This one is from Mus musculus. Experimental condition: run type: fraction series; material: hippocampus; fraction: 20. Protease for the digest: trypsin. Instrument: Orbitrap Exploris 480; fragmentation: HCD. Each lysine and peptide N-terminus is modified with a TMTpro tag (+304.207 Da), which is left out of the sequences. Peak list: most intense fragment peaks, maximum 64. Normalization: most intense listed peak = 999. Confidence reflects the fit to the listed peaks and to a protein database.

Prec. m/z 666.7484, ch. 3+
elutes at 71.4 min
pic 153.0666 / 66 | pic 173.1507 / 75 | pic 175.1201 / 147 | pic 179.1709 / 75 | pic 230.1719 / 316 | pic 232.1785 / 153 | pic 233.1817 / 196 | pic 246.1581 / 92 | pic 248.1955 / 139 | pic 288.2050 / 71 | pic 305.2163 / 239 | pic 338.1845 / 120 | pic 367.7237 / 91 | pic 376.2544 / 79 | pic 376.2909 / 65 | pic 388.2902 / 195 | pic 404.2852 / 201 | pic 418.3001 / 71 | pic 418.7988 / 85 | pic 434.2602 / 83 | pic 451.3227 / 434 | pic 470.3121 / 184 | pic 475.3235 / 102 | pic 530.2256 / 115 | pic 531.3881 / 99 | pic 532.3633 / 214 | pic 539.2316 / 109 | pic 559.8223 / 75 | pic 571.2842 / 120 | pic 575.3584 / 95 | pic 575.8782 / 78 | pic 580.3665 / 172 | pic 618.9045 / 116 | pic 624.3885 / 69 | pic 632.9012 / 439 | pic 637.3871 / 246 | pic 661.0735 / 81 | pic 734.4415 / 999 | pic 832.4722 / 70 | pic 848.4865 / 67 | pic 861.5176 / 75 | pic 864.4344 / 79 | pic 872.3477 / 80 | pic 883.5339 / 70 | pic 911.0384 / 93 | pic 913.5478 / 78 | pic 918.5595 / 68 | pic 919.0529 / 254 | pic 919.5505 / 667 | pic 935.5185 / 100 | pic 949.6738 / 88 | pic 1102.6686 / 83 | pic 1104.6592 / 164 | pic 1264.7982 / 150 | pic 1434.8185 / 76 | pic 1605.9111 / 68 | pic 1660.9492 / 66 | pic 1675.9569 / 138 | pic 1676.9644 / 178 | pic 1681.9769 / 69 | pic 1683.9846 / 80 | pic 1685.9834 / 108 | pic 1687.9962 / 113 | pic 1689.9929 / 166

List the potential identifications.
VKLNSNPGEK (99%)

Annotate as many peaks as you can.
734.4415 (y4), 632.9012 (b6++), 451.3227 (y1), 637.3871 (y3), 305.2163 (tag ion), 532.3633 (b4++), 404.2852 (b1), 580.3665 (y2), 1264.7982 (b6), 935.5185 (y6), 367.7237 (y4++), 949.6738 (b3), 418.7988 (b2++), 661.0735 (parent-NH3+++), 575.8782 (b5++), 624.3885 (b6-NH3++), 848.4865 (y5), 376.2909 (a1)

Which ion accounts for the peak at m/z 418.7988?
Peak m/z 418.7988 -> b2++: the first 2 residues (VK), charge 2+.